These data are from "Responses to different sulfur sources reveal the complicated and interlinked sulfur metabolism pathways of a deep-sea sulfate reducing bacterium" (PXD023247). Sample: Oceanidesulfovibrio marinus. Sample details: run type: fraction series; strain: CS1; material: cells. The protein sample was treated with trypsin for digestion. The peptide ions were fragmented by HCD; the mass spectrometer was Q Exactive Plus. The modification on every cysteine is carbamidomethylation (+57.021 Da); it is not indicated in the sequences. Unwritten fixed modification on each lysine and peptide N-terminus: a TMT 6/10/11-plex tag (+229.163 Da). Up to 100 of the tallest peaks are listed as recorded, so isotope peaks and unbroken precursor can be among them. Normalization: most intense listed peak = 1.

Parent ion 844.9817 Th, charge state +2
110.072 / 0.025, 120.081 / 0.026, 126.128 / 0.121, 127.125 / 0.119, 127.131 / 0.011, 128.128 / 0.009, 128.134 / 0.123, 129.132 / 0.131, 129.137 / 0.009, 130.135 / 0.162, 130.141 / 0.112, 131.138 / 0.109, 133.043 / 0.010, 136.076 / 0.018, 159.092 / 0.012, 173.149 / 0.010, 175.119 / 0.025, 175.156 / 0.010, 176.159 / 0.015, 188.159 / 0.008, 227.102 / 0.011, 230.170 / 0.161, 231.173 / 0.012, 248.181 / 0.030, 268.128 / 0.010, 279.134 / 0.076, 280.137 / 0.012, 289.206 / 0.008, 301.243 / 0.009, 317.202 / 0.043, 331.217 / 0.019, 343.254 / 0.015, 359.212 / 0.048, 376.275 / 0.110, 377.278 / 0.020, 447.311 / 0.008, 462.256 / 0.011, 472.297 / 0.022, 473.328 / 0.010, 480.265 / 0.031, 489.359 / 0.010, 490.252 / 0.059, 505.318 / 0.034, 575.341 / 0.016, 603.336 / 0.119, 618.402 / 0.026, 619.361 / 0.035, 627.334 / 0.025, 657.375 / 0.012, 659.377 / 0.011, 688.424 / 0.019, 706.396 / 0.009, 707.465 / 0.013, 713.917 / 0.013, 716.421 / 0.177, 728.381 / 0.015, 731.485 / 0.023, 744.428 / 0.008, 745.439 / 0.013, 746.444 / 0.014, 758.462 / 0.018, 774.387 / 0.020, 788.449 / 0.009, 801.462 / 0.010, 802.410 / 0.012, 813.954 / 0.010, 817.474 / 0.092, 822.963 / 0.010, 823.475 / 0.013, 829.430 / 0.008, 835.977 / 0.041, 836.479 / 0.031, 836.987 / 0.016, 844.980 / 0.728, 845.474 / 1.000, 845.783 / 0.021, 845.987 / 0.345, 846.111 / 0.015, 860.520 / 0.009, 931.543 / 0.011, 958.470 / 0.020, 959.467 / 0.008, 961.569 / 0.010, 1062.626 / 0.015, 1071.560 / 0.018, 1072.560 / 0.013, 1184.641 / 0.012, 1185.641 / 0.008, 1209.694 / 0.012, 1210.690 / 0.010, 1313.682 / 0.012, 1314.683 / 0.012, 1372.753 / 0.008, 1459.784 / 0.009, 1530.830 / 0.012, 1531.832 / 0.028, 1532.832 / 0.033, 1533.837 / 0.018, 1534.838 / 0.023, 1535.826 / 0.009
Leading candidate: SYFTTELLEK
Certainty: 0.99
Calculated mass: 1687.9438 Da
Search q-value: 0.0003
Order taken from the database: none
Peaks accounted for: y1 376.275; y2 505.318; y3 618.402; y4 731.485; y5 860.520; y6 961.569; y7 1062.626; y8 1209.694; y9 1372.753; b1 317.202; b2 480.265; b3 627.334; b4 728.381; b5 829.430; b6 958.470; b7 1071.560; b8 1184.641; b9 1313.682; b2-H2O 462.256; a1 289.206; parent-H2O^2 835.977; parent^2 844.980; immonium F 120.081; immonium Y 136.076; intact tag 230.170; reporter ion 126.128; reporter ion 127.125; reporter ion 127.131; reporter ion 128.128; reporter ion 128.134; reporter ion 129.132; reporter ion 129.137; reporter ion 130.135; reporter ion 130.141; reporter ion 131.138; intact tag+i 231.173; y1+i 377.278; parent-H2O^2+i 836.479; parent-H2O^2+2i 836.987; parent^2+i 845.474; b6+i 959.467; b7+i 1072.560; b8+i 1185.641; y8+i 1210.690; b9+i 1314.683